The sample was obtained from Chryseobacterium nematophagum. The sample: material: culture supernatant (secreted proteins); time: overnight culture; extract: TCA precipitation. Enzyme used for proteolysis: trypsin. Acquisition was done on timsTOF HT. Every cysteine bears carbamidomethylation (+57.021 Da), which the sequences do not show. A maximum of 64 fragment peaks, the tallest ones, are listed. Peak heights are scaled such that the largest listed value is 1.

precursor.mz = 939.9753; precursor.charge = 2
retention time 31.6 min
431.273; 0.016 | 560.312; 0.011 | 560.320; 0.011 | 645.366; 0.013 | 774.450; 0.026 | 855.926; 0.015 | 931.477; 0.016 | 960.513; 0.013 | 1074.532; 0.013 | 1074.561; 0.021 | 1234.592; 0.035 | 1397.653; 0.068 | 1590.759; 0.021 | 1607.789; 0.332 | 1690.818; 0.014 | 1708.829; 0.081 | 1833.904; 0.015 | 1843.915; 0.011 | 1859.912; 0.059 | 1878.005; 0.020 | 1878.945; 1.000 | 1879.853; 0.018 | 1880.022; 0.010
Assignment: GLTPIYCNGETLEQRK (prob. 0.99)
Modified residues: only the fixed ones
Molecular formula: C80H131N23O27S
Calculated mass: 1877.9305 Da
Error: +2.9 ppm
Bonds covered: 9 of 15
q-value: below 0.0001
From protein: Triosephosphate isomerase (tpiA, A0A3M7L7U7)
Location: 121-136
Residues whose order the peaks leave open: G1-L2, P4-I5, G9-E10, T11-L12, Q14-K16
Identified fragments: 431.273 = y3, 560.312 = y4, 645.366 = b6, 774.450 = y6, 931.477 = prec-17(2+), 960.513 = y8, 1074.561 = y9, 1234.592 = y10, 1397.653 = y11, 1590.759 = y13-17, 1607.789 = y13, 1690.818 = y14-18, 1708.829 = y14, 1878.945 = prec